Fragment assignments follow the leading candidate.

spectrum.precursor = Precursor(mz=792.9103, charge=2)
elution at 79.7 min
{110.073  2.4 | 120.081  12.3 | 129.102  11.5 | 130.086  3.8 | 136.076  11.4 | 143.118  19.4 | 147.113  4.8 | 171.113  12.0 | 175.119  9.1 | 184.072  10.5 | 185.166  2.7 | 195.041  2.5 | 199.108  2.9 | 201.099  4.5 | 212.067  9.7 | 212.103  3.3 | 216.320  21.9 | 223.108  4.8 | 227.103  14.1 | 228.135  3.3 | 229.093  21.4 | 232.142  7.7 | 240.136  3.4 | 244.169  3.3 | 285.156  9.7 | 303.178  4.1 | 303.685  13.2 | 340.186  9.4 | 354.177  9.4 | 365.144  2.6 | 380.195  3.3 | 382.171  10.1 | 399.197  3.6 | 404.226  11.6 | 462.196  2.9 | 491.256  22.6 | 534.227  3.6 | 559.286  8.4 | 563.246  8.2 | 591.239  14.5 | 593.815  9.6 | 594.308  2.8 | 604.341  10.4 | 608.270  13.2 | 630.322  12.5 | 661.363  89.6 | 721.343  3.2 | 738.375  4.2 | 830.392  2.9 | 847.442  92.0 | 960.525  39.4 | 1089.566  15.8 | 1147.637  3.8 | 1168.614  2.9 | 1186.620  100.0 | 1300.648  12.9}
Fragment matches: {"y1 +R": 175.119, "y2 +G": 232.142, "y3 +A": 303.178, "y4 +T": 404.226, "y5 +S": 491.256, "y6 +L": 604.341, "y7 +G": 661.363, "y8 +W": 847.442, "y9 +L": 960.525, "y10 +E": 1089.566, "y11 +P": 1186.620, "y11 2+": 593.815, "b2 +GL": 171.113, "b3 +N": 285.156, "b4 +N": 399.197, "b7 +PEL": 738.375, "y11-H2O": 1168.614, "b4-NH3": 382.171, "b6-NH3": 608.270, "a2": 143.118, "PE-CO internal": 199.108, "NN-CO internal": 201.099, "NP internal": 212.103, "PE internal": 227.103, "LN internal": 228.135, "NN internal": 229.093, "PEL internal": 340.186}
Putative IDs:
* GLNNPELWGLSTAGR (99%)
Molecular formula: C69H109N21O22; Precursor error: +0.3 ppm; Cleavages seen: 13 of 14; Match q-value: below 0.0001; Protein match: DUF3899 domain-containing protein (IGS65_005850, A0AAX1K074); Precursor neutral mass: 1583.806 Da; Order not fixed by the main ion series: G1-L2

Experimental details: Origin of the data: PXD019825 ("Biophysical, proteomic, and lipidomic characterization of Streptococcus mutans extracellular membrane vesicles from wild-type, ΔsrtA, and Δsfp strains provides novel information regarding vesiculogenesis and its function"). This one is from Streptococcus mutans serotype C. Experimental condition: material: cytoplasmic membrane; medium: Terleckyj defined medium; genotype: wild type. Digestion enzyme: trypsin. MS instrument: Q Exactive HF.